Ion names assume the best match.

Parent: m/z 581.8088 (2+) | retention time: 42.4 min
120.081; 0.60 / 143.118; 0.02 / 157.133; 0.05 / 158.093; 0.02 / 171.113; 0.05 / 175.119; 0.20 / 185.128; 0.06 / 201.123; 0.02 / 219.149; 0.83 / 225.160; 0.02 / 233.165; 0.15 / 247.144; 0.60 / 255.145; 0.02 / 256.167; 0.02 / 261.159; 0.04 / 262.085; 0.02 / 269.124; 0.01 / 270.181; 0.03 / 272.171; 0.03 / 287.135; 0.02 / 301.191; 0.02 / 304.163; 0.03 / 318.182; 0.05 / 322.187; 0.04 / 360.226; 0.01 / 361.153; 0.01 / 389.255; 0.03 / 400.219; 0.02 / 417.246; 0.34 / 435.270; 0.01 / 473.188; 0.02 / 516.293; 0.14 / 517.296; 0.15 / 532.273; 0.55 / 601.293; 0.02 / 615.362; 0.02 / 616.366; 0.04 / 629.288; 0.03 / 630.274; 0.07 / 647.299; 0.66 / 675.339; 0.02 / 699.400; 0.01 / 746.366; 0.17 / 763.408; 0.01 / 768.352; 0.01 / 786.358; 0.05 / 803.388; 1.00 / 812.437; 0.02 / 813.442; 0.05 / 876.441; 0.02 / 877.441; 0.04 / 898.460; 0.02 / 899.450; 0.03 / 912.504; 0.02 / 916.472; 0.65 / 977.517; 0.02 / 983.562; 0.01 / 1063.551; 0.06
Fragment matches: 803.388 y7, 219.149 a2, 647.299 y5, 916.472 y8, 120.081 F immonium, 247.144 b2, 532.273 y4, 417.246 b4, 175.119 y1, 746.366 b7, 233.165 int. FI-CO, 630.274 y5-NH3, 171.113 int. IG, 786.358 y7-NH3, 318.182 int. FIG, 261.159 int. FI, 304.163 y2, 389.255 a4, 270.181 int. IGV, 629.288 y5-H2O, 899.450 y8-NH3, 473.188 int. N[+0.9840]DLE, 143.118 int. IG-CO, 287.135 y2-NH3, 898.460 y8-H2O, 158.093 y1-NH3, 400.219 y3-NH3, 360.226 b3
Shortlist:
- VFIGVN[+0.9840]DLER	0.99
Error: +0.1 ppm; Order not fixed by the main ion series: V1-F2

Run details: Source species: Homo sapiens. The peptides come from proteins digested with trypsin. Ion dissociation was performed by HCD.